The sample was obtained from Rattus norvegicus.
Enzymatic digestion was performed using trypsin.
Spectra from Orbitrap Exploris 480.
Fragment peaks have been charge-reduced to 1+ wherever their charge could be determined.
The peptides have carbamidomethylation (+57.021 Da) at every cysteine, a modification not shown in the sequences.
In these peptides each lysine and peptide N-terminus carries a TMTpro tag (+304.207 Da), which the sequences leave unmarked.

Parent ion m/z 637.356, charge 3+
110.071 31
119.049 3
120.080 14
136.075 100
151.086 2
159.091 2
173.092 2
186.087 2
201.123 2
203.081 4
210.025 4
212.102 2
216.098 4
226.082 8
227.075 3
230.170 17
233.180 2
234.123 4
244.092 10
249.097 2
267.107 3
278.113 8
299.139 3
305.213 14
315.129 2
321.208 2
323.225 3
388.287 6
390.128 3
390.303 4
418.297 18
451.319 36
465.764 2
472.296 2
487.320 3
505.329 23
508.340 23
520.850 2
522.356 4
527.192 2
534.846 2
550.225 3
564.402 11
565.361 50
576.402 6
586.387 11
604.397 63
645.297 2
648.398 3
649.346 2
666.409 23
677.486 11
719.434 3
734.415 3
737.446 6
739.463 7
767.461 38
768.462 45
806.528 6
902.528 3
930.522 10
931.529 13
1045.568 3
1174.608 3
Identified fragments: 451.319: y1, 508.340: y2, 565.361: y3, 666.409: y4, 737.446: y5, 418.297: b1, 505.329: b2, 604.397: b3, 767.461: b4, 930.522: b5, 648.398: y4-H2O, 719.434: y5-H2O, 487.320: b2-H2O, 586.387: b3-H2O, 390.303: a1, 576.402: a3, 739.463: a4, 902.528: a5, 173.092: internal-AT, 216.098: internal-TGG, 226.082: internal-NE-H2O, 244.092: internal-NE, 278.113: internal-YN, 315.129: internal-NEA, 136.075: immonium Y, 305.213: intact tag
Hits:
* ISVYYNEATGGK, probability 99%
Molecular formula: C74[13C]14H138N16[15N]4O26 | Backbone bonds with an ion: 10 of 11 | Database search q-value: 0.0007 | Precursor neutral mass: 1909.046 Da | Order not fixed by the main ion series: N6-E7